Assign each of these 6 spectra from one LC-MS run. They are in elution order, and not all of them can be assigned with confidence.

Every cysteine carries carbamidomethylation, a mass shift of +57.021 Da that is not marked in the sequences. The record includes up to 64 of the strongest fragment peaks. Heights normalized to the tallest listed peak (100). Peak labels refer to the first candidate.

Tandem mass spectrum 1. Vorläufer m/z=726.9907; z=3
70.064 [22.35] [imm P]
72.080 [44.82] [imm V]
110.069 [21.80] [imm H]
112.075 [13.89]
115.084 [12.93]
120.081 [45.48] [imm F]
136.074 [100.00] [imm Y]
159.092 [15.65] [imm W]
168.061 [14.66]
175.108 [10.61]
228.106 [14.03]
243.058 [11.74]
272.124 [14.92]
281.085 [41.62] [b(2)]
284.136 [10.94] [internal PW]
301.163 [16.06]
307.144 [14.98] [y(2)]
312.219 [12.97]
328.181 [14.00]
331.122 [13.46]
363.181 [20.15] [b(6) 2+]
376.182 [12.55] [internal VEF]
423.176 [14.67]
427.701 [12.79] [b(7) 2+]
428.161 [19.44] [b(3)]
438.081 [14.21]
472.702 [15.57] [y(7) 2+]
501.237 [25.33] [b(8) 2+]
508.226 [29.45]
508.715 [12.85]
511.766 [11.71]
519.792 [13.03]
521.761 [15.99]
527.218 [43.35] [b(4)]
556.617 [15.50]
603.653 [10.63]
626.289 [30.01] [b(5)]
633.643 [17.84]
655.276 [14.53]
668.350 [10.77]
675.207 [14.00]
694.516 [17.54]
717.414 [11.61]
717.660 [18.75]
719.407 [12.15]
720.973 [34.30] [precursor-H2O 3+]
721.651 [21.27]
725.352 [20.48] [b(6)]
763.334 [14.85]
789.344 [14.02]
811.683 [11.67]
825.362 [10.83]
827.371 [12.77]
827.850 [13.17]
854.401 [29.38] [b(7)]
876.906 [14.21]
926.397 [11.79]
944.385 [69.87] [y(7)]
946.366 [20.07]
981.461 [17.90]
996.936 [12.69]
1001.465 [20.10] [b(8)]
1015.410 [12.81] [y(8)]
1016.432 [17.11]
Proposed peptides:
#1 [+27.9949]-HDFVVVEFYAPWCGHCK, moderate, 70%

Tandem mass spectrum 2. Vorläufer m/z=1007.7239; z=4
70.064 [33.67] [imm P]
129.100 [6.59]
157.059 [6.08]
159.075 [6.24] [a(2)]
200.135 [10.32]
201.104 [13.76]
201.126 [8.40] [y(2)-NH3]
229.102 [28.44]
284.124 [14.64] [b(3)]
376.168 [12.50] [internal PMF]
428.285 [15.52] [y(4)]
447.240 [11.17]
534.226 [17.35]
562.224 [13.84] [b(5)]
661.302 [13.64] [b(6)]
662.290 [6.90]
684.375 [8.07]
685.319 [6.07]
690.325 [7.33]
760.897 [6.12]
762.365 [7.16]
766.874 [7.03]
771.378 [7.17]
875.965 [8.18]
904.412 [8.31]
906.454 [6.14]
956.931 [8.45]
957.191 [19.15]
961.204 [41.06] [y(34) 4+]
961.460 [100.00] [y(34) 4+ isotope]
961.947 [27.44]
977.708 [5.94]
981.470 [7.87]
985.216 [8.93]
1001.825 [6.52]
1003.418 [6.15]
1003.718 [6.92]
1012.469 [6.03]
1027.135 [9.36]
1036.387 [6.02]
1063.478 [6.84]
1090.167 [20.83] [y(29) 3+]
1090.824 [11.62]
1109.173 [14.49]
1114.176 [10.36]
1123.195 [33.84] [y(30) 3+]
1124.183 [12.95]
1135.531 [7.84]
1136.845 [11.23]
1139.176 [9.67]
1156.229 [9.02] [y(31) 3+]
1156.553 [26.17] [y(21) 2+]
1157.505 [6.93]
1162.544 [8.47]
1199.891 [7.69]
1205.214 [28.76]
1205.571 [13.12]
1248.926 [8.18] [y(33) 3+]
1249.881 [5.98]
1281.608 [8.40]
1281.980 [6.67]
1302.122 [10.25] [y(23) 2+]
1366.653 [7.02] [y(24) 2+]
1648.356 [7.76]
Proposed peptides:
#1 DAPMFVVGVNEHEYKPELDIVSNASCTTNCLAPLAK and a potassium ion in place of a proton (+37.956 Da), position not fixed by the fragments, low, 40%

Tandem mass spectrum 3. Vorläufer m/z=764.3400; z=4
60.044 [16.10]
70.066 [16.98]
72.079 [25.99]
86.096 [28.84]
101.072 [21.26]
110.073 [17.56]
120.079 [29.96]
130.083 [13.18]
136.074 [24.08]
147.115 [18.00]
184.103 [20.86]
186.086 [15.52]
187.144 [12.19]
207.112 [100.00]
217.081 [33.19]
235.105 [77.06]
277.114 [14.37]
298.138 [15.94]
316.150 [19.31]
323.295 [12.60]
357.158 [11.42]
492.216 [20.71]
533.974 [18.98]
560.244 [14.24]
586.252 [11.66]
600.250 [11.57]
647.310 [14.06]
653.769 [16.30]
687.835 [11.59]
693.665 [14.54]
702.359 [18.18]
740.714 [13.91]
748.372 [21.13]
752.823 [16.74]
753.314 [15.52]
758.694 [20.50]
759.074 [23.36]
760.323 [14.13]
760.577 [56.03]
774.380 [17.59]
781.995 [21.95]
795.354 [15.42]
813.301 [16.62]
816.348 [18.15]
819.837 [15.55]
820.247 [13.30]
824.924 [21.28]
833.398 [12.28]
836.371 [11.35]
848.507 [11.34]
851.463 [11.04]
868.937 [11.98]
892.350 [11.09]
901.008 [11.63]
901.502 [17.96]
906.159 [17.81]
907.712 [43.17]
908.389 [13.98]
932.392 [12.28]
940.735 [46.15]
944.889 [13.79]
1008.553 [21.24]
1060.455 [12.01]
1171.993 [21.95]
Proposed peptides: no confident match

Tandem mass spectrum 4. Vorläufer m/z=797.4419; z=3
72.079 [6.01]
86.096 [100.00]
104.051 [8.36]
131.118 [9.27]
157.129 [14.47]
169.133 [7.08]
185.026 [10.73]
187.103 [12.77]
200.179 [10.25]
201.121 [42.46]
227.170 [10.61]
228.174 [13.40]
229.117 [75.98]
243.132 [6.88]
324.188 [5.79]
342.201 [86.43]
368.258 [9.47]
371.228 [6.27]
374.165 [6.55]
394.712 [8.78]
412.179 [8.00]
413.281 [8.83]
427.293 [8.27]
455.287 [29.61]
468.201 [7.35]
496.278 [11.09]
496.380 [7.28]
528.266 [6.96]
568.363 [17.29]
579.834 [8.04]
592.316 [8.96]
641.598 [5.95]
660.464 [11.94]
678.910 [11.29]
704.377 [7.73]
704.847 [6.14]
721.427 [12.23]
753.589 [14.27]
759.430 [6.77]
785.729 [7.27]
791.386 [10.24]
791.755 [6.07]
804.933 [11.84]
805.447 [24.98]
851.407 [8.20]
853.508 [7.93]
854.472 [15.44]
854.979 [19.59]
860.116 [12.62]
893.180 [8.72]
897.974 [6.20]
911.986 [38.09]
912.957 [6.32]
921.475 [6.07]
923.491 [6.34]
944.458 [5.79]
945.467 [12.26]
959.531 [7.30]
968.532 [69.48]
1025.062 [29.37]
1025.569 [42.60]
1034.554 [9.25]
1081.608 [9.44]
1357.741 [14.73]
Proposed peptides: unknown

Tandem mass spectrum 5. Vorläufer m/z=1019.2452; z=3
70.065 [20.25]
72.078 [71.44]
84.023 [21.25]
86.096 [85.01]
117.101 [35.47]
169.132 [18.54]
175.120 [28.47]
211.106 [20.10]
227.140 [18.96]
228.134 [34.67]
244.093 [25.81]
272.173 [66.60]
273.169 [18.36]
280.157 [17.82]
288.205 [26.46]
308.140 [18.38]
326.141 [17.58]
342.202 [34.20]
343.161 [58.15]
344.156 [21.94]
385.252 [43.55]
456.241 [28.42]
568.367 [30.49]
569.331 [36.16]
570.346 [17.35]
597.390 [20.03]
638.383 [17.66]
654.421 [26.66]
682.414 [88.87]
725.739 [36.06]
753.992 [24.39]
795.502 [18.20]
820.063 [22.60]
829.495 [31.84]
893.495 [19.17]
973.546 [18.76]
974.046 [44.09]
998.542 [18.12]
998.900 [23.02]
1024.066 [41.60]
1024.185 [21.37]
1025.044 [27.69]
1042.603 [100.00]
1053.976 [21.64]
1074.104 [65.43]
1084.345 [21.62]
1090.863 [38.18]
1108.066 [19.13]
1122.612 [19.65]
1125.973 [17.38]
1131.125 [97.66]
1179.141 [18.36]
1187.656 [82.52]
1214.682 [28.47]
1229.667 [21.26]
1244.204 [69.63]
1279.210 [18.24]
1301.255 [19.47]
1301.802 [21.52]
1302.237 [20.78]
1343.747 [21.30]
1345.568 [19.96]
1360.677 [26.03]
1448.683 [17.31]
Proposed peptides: no peptide assigned

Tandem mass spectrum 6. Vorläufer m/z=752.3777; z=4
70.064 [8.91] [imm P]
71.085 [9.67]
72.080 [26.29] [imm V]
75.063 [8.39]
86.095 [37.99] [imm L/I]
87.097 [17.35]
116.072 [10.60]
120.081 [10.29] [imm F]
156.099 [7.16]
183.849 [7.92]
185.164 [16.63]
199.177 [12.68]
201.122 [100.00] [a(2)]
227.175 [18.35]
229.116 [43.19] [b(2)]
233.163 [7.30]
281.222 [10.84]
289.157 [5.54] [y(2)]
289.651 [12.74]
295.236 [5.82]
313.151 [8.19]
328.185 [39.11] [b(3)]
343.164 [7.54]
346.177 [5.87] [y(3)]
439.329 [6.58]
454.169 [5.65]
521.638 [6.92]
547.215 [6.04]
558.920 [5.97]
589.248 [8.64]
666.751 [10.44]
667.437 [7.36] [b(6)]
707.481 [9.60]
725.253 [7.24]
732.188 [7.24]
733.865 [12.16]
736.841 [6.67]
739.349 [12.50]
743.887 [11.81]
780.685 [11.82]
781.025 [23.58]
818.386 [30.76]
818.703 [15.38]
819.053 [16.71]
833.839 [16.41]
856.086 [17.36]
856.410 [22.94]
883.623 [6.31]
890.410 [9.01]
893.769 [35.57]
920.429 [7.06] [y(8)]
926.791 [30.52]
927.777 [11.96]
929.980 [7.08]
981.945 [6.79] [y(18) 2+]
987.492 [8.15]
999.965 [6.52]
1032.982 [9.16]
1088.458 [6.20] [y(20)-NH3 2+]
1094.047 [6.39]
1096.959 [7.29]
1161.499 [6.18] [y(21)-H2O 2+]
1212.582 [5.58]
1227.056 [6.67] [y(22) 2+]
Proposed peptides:
#1 DLVLLLFETALLTSGFSLDDPNTFGNR + a potassium ion in place of a proton (+37.956 Da) (site open), low, 40%

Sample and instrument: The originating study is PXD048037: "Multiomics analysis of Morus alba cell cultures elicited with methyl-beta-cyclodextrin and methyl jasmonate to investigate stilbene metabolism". Species: Morus alba. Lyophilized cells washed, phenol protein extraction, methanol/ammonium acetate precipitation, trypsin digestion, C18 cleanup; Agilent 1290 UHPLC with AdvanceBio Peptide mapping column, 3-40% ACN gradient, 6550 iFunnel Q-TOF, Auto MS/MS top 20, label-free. Peptides were produced with trypsin as the protease. Fragment spectra were generated by CID and measured on 6550 iFunnel Q-TOF LC/MS.